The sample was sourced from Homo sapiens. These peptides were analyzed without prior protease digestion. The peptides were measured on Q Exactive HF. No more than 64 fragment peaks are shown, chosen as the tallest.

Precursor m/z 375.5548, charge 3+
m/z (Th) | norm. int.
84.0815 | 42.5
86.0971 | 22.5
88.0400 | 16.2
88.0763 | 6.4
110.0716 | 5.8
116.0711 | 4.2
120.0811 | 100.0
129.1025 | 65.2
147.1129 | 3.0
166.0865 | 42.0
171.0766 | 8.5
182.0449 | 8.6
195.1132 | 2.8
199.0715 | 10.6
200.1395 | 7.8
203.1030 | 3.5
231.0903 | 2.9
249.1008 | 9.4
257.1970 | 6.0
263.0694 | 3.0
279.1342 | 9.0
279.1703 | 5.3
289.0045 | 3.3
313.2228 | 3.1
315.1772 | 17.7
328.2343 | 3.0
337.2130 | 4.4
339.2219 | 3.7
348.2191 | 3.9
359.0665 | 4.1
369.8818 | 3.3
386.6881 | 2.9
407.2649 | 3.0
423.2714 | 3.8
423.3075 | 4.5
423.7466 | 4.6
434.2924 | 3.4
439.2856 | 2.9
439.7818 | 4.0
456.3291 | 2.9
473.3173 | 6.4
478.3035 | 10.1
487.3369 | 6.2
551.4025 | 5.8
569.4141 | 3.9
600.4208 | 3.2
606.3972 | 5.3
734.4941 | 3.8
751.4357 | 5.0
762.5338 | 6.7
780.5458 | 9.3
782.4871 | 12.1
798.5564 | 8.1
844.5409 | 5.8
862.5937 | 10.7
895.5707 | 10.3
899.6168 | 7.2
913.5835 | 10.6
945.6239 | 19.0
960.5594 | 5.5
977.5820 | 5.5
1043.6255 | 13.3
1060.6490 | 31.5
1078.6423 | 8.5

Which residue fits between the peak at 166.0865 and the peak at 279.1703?
Here the gap is 113.0838, a match for leucine or isoleucine (L/I) with its residue mass of 113.0841.

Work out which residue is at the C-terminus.
Residue: phenylalanine (F).

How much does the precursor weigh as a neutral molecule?
1123.643 Da, where the mass equals 3 times (m/z − 1.00728).

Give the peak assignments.
y1: 166.0865
y2: 279.1703
y3: 407.2649
y4: 478.3035
y5: 606.3972
y6: 734.4941
y7: 862.5937
y8^3+: 337.2130
b2: 263.0694
b7^2+: 423.7466
y8-CH4SO: 945.6239
b2-CH4SO: 199.0715
b5-H2O^2+: 315.1772
b7-CH4SO: 782.4871
b8-CH4SO: 895.5707
a1: 88.0400
parent-NH3^3+: 369.8818
AKL internal: 313.2228
KKA internal: 328.2343
KKKA internal: 456.3291
Imm-K-NH3: 84.0815
Imm-L/I: 86.0971
Imm-F: 120.0811

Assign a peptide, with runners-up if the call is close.
DM(+15.99)KKKAKLF
P(correct): 99%